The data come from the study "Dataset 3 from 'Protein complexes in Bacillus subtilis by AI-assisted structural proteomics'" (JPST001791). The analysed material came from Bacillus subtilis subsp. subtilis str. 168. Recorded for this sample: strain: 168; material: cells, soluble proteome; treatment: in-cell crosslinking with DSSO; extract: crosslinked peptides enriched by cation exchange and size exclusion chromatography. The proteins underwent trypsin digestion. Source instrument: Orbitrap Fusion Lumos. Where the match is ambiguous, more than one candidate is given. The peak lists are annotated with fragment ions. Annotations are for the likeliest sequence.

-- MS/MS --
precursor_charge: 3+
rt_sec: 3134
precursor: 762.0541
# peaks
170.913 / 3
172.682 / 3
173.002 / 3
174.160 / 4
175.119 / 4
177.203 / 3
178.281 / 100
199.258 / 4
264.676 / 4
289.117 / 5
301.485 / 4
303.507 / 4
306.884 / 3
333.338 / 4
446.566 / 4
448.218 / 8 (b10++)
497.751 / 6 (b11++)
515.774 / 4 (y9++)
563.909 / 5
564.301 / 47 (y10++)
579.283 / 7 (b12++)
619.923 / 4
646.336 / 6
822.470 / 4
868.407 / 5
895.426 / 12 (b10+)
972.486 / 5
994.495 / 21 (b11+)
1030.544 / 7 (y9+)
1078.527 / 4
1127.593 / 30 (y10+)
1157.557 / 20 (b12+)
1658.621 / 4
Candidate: AGVHSGDSIAVYPPQSLTEDIK
Match probability: 0.60
Next best: -
Neutral mass: 2283.140 Da